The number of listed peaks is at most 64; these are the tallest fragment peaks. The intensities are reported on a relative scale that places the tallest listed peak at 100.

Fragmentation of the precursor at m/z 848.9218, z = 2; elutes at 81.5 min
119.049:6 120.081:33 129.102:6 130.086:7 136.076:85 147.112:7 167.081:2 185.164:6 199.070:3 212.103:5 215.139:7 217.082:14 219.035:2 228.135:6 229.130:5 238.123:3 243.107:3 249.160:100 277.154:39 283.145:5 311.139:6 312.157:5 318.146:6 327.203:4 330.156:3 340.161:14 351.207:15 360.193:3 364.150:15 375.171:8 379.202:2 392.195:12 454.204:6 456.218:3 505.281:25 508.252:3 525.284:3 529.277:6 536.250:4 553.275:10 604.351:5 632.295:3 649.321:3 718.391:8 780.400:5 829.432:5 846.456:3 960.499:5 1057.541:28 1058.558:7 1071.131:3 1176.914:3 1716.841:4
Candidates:
* YITDFPNQNVLNMK (0.99)
Elemental formula: C76H117N19O23S
Bond coverage: 9 of 13
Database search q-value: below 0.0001
Protein's organism: Priestia megaterium
Assigned peaks: 120.08 = imm(F) | 129.10 = y1-H2O | 130.09 = y1-NH3 | 136.08 = imm(Y) | 147.11 = y1 | 199.07 = internal TD-H2O | 212.10 = internal PN | 215.14 = internal IT | 217.08 = internal TD | 228.14 = internal LN | 243.11 = internal NQ | 249.16 = a2 | 277.15 = b2 | 327.20 = internal NVL | 340.16 = internal PNQ | 360.19 = b3-H2O | 364.15 = internal TDF | 375.17 = y3-NH3 | 392.20 = y3 | 454.20 = internal PNQN | 456.22 = internal NQNV | 505.28 = y4 | 529.28 = y9++ | 553.28 = internal PNQNV | 604.35 = y5 | 718.39 = y6 | 829.43 = y7-NH3 | 846.46 = y7 | 960.50 = y8 | 1057.54 = y9

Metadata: Material from Priestia megaterium NBRC 15308 = ATCC 14581 was analysed. Experimental condition: strain: NBRC 15308 (ATCC 14581). Protease used: trypsin. Spectrometer: Q Exactive.